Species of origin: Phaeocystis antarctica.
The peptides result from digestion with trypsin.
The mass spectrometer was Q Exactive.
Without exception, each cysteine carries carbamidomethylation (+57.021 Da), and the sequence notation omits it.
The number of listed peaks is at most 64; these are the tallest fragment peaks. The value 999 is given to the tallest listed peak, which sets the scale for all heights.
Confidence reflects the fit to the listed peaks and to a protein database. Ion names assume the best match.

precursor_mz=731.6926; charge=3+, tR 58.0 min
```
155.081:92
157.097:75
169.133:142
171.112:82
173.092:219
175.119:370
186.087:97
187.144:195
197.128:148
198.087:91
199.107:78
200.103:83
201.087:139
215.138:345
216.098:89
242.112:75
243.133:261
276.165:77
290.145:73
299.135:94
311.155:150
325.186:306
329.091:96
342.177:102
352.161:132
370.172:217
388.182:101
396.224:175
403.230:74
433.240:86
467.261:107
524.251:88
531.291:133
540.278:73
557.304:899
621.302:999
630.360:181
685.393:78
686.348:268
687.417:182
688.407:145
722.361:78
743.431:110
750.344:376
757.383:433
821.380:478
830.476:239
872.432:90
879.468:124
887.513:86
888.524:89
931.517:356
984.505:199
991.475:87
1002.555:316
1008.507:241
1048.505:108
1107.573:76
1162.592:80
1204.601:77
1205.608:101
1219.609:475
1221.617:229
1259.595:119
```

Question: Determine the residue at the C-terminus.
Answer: The residue is arginine (R).

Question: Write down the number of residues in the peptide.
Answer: It has 23 residues.

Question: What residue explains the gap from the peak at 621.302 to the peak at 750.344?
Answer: The residue matching the gap of 129.042 is glutamate (E), residue mass 129.043.

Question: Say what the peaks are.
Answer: 175.119: y1 +R, 276.165: y2 +T, 524.251: y4 +TM[Oxidation], 621.302: y5 +P, 311.155: y5 2+, 750.344: y6 +E, 821.380: y7 +A, 991.475: y9 +GL, 1048.505: y10 +G, 216.098: b3 +AGS, 388.182: b5 +TA, 1259.595: b15, 557.304: y5-CH4SO, 686.348: y6-CH4SO, 757.383: y7-CH4SO, 984.505: y10-CH4SO, 198.087: b3-H2O, 299.135: b4-H2O, 370.172: b5-H2O, 200.103: int(AAG), 325.186: int(PVQ), 396.224: int(APVQ), 467.261: int(PVQAA)

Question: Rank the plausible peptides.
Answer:
- AGSTAPVQAAGSFGGLAEPTM[Oxidation]TR [very strong]

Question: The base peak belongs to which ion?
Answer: m/z 621.302 is assigned as y5, that is, the last 5 residues (PTMTR), charge 1+.

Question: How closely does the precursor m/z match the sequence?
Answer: A theoretical m/z of 731.6917 puts the error at +1.3 ppm.